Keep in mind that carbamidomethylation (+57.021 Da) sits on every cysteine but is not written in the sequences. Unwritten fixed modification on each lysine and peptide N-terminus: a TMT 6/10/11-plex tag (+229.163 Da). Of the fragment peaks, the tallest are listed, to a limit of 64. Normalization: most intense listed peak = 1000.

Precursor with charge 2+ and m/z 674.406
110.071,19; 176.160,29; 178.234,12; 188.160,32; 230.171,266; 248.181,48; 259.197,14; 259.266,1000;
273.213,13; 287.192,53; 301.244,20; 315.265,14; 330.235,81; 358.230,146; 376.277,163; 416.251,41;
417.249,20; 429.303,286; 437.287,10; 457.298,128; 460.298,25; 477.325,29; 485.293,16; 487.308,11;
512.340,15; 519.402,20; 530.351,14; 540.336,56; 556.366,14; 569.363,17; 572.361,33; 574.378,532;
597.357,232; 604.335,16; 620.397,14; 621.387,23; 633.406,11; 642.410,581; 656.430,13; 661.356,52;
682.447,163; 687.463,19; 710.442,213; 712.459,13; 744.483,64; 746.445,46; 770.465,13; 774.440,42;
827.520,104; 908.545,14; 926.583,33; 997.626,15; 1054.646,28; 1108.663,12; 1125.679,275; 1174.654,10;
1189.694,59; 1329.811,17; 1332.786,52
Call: GAVM(+15.99)GIPTK (99%)
Modified residues: oxidation on M4; Elemental formula: C54[13C]8H108N12[15N]2O16S; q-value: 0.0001; Protein match: Coproporphyrinogen III oxidase (cgoX, P32397); Species: Bacillus subtilis; Observed mass: 1346.797 Da
Ions assigned:
230.17: tag ion
259.20: a1
287.19: b1
330.24: a2
358.23: b2
376.28: y1
429.30: a3
457.30: b3
460.30: y2-NH3
477.33: y2
540.34: b4-CH4SO
556.37: y3-H2O
574.38: y3
597.36: b5-CH4SO
604.34: b4
642.41: precursor-CH4SO(2+)
661.36: b5
687.46: y4
710.44: b6-CH4SO
744.48: y5
746.45: a6
774.44: b6
827.52: y6-CH4SO
908.55: b8-CH4SO
926.58: y7-CH4SO
997.63: y8-CH4SO

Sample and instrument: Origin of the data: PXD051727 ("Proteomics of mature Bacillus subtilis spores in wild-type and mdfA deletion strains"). The biological material was derived from Bacillus subtilis PY79. Digestion was done with trypsin. The instrument in this experiment was Orbitrap Fusion.